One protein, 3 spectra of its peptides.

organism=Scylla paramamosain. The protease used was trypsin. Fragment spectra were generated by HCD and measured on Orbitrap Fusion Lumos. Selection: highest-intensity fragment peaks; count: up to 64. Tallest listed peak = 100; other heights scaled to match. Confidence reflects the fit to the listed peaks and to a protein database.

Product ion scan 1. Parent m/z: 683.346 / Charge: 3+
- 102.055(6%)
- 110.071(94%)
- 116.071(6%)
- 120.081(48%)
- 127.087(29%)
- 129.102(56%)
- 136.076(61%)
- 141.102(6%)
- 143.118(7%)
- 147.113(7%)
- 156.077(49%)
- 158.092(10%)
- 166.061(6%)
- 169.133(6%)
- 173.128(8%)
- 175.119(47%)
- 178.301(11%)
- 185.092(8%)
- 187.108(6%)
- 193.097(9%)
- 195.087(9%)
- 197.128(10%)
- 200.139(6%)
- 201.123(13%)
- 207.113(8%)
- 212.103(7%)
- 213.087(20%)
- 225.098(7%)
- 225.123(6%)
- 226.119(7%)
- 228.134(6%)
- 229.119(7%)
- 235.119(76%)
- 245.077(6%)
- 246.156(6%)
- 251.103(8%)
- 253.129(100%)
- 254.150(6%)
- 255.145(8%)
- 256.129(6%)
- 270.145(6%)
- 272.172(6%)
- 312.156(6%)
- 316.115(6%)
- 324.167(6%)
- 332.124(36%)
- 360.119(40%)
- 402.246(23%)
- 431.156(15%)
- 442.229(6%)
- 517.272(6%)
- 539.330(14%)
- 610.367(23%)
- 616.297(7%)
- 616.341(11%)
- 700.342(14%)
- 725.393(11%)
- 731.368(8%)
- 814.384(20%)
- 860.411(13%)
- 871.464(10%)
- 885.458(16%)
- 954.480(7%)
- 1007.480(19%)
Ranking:
1. FPSRPDNVKFEDVDGVAR: 0.99
Peak labels: {"120.081": "Imm-F", "175.119": "y1", "402.246": "y4", "814.384": "b7", "1007.480": "y9", "700.342": "b6", "860.411": "y8", "616.341": "y6", "158.092": "y1-NH3", "731.368": "y7", "517.272": "y5", "246.156": "y2", "102.055": "Imm-E"}

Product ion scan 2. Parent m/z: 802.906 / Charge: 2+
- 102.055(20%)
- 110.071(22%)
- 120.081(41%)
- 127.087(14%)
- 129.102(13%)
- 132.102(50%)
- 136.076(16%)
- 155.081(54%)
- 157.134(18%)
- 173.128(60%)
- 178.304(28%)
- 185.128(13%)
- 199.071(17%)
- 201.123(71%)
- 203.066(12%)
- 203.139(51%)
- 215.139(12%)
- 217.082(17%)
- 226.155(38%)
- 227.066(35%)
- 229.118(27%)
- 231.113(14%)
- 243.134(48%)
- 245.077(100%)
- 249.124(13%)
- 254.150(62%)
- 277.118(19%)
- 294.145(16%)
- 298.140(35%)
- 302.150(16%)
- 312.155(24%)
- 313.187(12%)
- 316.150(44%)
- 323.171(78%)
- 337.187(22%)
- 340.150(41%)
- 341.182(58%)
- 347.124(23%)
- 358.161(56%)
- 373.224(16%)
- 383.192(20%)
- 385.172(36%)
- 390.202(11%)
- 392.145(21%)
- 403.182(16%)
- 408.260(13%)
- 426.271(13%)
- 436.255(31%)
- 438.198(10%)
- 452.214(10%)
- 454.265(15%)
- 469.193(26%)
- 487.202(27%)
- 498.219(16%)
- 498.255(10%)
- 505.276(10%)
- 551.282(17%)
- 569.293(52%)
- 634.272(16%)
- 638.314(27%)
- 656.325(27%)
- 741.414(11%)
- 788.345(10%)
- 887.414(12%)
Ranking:
1. EDLEFPGVSIDSIAL: 0.99
Peak labels: {"245.077": "b2", "254.150": "internal PGV", "341.182": "internal PGVS", "358.161": "b3", "569.293": "internal PGVSID", "203.139": "y2", "132.102": "y1", "316.150": "internal SID", "120.081": "Imm-F", "340.150": "b3-H2O", "298.140": "internal SID-H2O", "227.066": "b2-H2O", "487.202": "b4", "469.193": "b4-H2O", "102.055": "a1", "217.082": "a2", "634.272": "b5", "302.150": "internal FPG", "403.182": "internal SIDS", "454.265": "internal PGVSI", "185.128": "y2-H2O", "887.414": "b8", "390.202": "internal LEF", "788.345": "b7"}

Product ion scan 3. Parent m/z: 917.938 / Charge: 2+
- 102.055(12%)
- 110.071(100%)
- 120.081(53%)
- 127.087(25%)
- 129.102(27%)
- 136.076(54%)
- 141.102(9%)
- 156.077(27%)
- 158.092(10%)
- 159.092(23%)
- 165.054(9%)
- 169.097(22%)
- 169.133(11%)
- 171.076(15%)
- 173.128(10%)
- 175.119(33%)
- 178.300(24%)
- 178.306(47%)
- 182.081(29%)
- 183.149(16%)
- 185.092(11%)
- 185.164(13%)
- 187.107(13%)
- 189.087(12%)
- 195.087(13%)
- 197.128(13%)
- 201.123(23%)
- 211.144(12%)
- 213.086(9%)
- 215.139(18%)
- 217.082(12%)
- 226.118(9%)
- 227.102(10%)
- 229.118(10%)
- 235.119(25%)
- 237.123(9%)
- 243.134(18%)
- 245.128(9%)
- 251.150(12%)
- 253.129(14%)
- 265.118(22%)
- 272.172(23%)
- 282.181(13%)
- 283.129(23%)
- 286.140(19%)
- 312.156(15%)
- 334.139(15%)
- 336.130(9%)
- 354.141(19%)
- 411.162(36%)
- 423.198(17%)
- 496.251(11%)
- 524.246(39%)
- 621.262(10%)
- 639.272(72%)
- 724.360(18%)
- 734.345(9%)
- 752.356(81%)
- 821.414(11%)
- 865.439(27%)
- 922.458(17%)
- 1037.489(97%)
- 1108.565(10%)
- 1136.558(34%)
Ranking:
1. DTHGIDILGDVIESSTY: 0.99
Peak labels: {"110.071": "Imm-H", "1037.489": "b10", "752.356": "b7", "639.272": "b6", "136.076": "Imm-Y", "524.246": "b5", "411.162": "b4", "1136.558": "b11", "182.081": "y1", "865.439": "b8", "283.129": "y2", "201.123": "internal ID-CO", "265.118": "y2-H2O", "354.141": "b3", "286.140": "internal GID", "724.360": "b14-H2O²⁺", "215.139": "internal IE-CO", "243.134": "internal IE", "922.458": "b9", "423.198": "internal HGID", "195.087": "internal HG", "217.082": "b2", "102.055": "Imm-E", "189.087": "a2", "496.251": "a5", "1108.565": "a11", "621.262": "b6-H2O", "229.118": "internal ID", "734.345": "b7-H2O", "336.130": "b3-H2O"}

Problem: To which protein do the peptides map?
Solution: Tyrosinase copper-binding domain-containing protein (O3P69_015363, A0AAW0T582).

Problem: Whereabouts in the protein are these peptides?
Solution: FPSRPDNVKFEDVDGVAR (291-308), DTHGIDILGDVIESSTY (340-356), EDLEFPGVSIDSIAL (427-441).

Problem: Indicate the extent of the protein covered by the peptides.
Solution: 50 of 676 residues, which is 7%.